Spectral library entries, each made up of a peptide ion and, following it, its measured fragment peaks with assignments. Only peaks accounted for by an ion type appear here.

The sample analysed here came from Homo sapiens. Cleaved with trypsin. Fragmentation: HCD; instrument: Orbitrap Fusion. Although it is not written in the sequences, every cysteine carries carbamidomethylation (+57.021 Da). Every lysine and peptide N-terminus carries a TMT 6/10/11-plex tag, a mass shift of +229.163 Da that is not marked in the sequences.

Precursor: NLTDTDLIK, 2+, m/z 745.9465
230.170	999	tag ion
316.218	67	a1
344.213	499	b1
376.275	874	y1
429.303	194	a2
457.297	294	b2
489.359	266	y2
558.344	223	b3
602.444	785	y3
673.372	834	b4
717.474	148	y4
736.944	286	precursor-H2O²⁺
737.438	609	precursor-NH3²⁺
774.421	74	b5
818.520	608	y5
889.447	951	b6
933.548	251	y6
974.537	52	a7
1002.531	484	b7
1034.593	462	y7
1115.614	434	b8
1147.672	216	y8
Match confidence: 99%

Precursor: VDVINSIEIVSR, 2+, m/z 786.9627
175.119	369	y1
230.170	720	tag ion
245.124	161	y2-NH3
262.150	100	y2
301.243	252	a1
329.238	352	b1
361.220	85	y3
444.265	999	b2
474.301	389	y4
515.339	73	a3
543.334	378	b3
656.418	365	b4
770.464	197	b5
777.956	466	precursor-H2O²⁺
778.454	510	precursor-NH3²⁺
803.463	174	y7
839.485	122	b6-H2O
857.492	346	b6
917.505	332	y8
952.564	97	b7-H2O
970.577	133	b7
1030.590	442	y9
1099.620	777	b8
1129.657	923	y10
1212.703	203	b9
1227.658	81	y11-NH3
1244.684	814	y11
1311.774	107	b10
Match confidence: 99%

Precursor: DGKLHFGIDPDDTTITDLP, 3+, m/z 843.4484
116.070	201	y1
217.081	45	int. DT
229.154	50	y2
328.113	56	int. DPD
330.165	50	int. ITD
345.197	56	b1
505.313	142	b5²⁺
578.847	77	b6²⁺
607.356	48	b7²⁺
663.900	167	b8²⁺
721.414	999	b9²⁺
827.453	190	b11²⁺
884.966	240	b12²⁺
926.485	149	b13-H2O²⁺
935.491	139	b13²⁺
977.010	319	b14-H2O²⁺
986.015	139	b14²⁺
1009.621	43	b5
1042.560	36	b15²⁺
1141.598	35	b17-H2O²⁺
1150.591	160	b17²⁺
1441.815	110	b9
Match confidence: 99%